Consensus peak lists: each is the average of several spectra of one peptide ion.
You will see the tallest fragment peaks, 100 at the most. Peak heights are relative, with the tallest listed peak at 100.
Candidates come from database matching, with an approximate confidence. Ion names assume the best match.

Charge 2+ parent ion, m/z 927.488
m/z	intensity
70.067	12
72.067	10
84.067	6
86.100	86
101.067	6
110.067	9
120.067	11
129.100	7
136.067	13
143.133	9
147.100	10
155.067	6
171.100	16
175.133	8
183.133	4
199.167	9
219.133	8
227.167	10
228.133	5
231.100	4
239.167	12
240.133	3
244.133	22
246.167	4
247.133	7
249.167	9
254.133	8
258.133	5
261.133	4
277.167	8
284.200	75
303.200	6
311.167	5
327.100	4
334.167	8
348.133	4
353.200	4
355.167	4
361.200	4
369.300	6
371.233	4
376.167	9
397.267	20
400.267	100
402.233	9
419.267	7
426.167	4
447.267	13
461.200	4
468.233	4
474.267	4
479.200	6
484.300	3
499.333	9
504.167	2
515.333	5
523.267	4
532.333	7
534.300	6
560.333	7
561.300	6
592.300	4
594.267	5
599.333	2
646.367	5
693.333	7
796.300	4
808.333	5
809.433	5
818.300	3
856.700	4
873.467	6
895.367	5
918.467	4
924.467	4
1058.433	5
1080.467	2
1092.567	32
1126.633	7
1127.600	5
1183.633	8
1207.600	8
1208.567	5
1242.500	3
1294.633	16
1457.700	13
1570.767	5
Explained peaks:
* 303.20 = y3
* 400.27 = y4
* 499.33 = y5
* 646.37 = y6
* 809.43 = y7
* 924.47 = y8
* 1092.57 = y10
* 1207.60 = y11
* 1294.63 = y12
* 1457.70 = y13
* 1570.77 = y14
* 284.20 = b3
* 397.27 = b4
* 560.33 = b5
* 1208.57 = b11
* 129.10 = y1-H2O
* 918.47 = p-H2O^2
* 426.17 = internal DYF
* 70.07 = Imm-P
Sequence: GIILYSDPADYFVPGVK, confident, 99%
Modifications: none
Elemental formula: C89H132N18O25
Theoretical neutral mass: 1852.9611 Da
Bond coverage: 11 of 16
From protein: Glutamate carboxypeptidase 2 (Folh1, P70627)
Organism: Rattus norvegicus
Residues whose order the peaks leave open: G1-I3, P8-A9, G15-K17

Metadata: Taxon: Rattus norvegicus. Fragmented using CID.